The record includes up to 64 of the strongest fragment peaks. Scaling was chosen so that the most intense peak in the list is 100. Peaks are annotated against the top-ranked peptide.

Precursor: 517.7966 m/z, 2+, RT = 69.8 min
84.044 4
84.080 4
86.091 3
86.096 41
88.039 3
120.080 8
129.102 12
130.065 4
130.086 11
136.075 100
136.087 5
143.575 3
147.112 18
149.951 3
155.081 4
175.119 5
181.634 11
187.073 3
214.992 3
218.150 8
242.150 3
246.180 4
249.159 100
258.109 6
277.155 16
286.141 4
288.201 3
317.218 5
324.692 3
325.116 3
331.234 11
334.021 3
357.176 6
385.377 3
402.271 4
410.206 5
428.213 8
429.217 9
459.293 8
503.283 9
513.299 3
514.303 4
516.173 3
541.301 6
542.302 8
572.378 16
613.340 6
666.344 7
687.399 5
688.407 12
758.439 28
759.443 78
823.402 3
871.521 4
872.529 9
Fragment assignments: 147.11 is y1 +K; 218.15 is y2 +A; 331.23 is y3 +L; 402.27 is y4 +A; 459.29 is y5 +G; 572.38 is y6 +L; 687.40 is y7 +D; 758.44 is y8 +A; 871.52 is y9 +I; 277.16 is b2 +YI; 129.10 is y1-H2O; 130.09 is y1-NH3; 249.16 is a2; 187.07 is int AD; 242.15 is int LGA; 286.14 is int DLG; 357.18 is int ADLG; 84.08 is immonium K-NH3; 86.10 is immonium L/I; 88.04 is immonium D; 136.08 is immonium Y
Possible sequences: {"YIADLGALAK": 0.99}
Molecular formula: C48H79N11O14
Precursor error: -2.1 ppm
Matched intensity: 62%
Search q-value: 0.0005
Measured neutral mass: 1033.579 Da

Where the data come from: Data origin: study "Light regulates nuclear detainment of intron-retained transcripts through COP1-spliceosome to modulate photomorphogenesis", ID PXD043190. The biological material was derived from Arabidopsis thaliana. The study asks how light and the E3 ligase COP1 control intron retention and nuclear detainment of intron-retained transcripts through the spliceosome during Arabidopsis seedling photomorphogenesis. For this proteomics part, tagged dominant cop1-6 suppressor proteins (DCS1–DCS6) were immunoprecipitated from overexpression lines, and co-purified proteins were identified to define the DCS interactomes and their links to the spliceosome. Recorded for this sample: genotype: DCS3 overexpression (HA tag); treatment: immunoprecipitation bait DCS3 (HA tag). enzyme=trypsin. Run on Orbitrap Fusion, fragmented with HCD.